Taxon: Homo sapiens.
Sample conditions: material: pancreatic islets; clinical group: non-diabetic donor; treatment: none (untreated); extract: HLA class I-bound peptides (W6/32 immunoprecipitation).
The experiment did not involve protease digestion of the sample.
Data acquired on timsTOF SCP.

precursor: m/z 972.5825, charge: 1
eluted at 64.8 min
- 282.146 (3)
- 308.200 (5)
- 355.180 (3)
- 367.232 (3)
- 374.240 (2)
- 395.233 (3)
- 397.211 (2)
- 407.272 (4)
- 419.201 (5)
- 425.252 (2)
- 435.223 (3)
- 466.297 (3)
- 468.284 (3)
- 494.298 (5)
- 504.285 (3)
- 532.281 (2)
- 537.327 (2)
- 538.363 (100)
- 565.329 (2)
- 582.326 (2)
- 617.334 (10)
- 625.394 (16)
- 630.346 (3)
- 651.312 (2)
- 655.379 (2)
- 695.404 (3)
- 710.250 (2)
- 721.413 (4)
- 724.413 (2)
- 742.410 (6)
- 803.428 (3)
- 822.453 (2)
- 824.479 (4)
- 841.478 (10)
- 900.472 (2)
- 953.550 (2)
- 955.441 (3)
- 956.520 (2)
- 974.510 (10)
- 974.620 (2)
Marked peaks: 538.363 = y5; 625.394 = y6 +S; 435.223 = b4; 532.281 = b5 +P; 742.410 = b7 +PL; 841.478 = b8 +V; 724.413 = b7-H2O; 504.285 = a5; 282.146 = int SPP; 308.200 = int PPL; 395.233 = int SPPL; 407.272 = int PPLV
Proposed peptides:
  YLASPPLVI [high, 90%]
  LFSSPPVIL [very low, 10%]
The evidence is split between these peptides.
Modified residues: none; Calculated mass: 971.5692 Da; Bond coverage: 5 of 8; Protein's organism: Homo sapiens; Precursor neutral mass: 971.575 Da; Order not fixed by the main ion series: Y1-A3, P6-L7
Probably co-isolated: APWPIGVTM/1 at m/z 971.51, with 355.180 = b3; 617.334 = y6; 721.413 = b7; 822.453 = b8; 900.472 = y8